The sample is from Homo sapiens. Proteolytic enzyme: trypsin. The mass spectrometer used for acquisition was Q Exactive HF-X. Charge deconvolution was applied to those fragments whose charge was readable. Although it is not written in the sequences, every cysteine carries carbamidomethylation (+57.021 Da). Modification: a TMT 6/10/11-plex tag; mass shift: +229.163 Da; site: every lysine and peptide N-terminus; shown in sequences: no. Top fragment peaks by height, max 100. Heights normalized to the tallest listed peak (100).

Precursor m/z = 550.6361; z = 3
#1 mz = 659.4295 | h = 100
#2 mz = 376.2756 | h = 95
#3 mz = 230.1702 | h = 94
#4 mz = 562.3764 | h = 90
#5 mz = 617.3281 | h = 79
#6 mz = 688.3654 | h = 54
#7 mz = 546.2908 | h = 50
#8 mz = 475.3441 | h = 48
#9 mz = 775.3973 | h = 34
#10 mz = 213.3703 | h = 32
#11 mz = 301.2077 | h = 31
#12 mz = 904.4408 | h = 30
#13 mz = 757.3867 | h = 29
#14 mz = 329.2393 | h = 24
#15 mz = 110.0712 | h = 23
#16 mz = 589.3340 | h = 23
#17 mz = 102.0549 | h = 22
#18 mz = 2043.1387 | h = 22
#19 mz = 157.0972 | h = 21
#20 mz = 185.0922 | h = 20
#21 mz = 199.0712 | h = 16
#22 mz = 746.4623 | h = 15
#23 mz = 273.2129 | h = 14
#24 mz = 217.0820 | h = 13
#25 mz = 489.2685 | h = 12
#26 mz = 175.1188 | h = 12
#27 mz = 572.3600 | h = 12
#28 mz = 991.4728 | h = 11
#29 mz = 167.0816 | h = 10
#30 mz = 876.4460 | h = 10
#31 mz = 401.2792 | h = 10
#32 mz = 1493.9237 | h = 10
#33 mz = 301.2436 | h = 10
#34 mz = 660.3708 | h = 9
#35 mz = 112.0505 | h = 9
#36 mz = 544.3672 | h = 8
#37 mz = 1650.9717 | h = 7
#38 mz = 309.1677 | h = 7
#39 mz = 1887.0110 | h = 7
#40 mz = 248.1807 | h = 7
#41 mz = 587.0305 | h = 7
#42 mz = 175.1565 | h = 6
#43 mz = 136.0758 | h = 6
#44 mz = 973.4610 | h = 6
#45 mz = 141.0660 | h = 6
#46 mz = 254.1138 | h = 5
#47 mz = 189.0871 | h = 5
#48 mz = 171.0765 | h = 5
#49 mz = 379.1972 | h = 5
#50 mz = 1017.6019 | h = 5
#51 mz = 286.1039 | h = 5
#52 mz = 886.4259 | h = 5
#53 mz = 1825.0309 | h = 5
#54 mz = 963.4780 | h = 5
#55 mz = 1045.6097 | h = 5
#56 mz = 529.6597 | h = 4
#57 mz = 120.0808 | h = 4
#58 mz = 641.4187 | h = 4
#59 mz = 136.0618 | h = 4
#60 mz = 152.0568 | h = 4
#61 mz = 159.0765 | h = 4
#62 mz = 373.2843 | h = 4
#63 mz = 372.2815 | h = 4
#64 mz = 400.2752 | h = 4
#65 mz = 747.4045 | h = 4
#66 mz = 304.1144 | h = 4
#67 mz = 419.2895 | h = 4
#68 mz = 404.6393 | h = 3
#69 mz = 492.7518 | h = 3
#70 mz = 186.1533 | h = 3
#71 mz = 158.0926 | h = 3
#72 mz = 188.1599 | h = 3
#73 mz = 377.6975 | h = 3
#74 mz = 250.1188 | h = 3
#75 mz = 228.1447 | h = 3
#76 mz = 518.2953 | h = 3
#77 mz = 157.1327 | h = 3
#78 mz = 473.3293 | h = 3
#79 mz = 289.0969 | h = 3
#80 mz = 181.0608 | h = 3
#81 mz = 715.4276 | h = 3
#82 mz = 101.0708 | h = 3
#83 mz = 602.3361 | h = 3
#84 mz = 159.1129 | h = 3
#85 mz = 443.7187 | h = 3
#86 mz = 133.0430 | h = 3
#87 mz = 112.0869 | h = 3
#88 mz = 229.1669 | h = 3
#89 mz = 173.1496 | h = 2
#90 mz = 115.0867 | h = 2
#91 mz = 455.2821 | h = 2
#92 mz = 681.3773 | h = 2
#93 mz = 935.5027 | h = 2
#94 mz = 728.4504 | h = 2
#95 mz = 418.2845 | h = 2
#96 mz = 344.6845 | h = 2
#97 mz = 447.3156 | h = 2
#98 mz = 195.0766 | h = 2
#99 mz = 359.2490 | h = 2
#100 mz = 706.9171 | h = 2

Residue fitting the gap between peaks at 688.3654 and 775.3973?
The spacing comes out at 87.0319. That corresponds to serine (S), residue mass 87.0320.

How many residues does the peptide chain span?
Residues: 12.

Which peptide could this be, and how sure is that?
VCGAASESPSVK
Match probability: 0.99

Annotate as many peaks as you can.
376.2756: y1; 475.3441: y2; 562.3764: y3; 659.4295: y4; 746.4623: y5; 329.2393: b1; 489.2685: b2; 546.2908: b3; 617.3281: b4; 688.3654: b5; 775.3973: b6; 904.4408: b7; 991.4728: b8; 359.2490: y1-NH3; 544.3672: y3-H2O; 641.4187: y4-H2O; 728.4504: y5-H2O; 757.3867: b6-H2O; 886.4259: b7-H2O; 973.4610: b8-H2O; 301.2436: a1; 518.2953: a3; 589.3340: a4; 660.3708: a5; 747.4045: a6; 876.4460: a7; 963.4780: a8; 141.0660: internal AS-H2O; 157.0972: internal SP-CO; 159.0765: internal AS; 167.0816: internal SP-H2O; 185.0922: internal SP; 189.0871: internal SE-CO; 199.0712: internal SE-H2O; 217.0820: internal SE; 286.1039: internal SES-H2O; 289.0969: internal CGA; 304.1144: internal SES; 102.0549: imm E; 133.0430: imm C(cam); 230.1702: cleaved tag

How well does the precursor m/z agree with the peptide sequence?
m/z (calc) = 550.6359; error = +0.3 ppm.

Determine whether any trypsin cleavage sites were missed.
None.

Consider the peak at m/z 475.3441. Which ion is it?
At m/z 475.3441: y2, corresponding to the last 2 residues (VK), charge 1+.

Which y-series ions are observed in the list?
y1, y2, y3, y4 and y5.